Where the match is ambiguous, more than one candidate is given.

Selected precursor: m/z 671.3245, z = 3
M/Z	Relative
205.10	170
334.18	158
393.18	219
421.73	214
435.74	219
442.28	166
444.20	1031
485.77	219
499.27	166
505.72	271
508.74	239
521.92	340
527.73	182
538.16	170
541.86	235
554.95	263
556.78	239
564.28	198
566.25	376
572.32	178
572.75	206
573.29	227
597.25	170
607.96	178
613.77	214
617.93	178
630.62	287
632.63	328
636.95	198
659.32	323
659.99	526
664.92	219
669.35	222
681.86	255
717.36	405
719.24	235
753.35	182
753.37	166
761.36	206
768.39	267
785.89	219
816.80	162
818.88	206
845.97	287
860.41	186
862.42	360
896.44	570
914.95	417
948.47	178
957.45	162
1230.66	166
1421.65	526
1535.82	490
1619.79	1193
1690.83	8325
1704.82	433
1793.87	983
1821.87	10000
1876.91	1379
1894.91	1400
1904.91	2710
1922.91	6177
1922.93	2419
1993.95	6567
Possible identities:
1. VSEQKPVTAGDLHAEGAMTA [0.98]
Molecular formula: C84H138N24O31S; Calculated mass: 2010.9681 Da; Matched intensity: 54%; Cleavages seen: 10 of 19; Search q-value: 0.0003
Labelled peaks: b18 at 1821.87; b17 at 1690.83; b19-H2O at 1904.91; b19 at 1922.93; y19-H2O at 1894.91; b16 at 1619.79; b4 at 444.20; a18 at 1793.87; b14++ at 717.36; b13++ at 681.86; b11++ at 556.78; b6 at 669.35; y4 at 393.18; y13-H2O++ at 613.77; y11-H2O++ at 527.73; b10++ at 499.27

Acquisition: The proteins underwent trypsin digestion.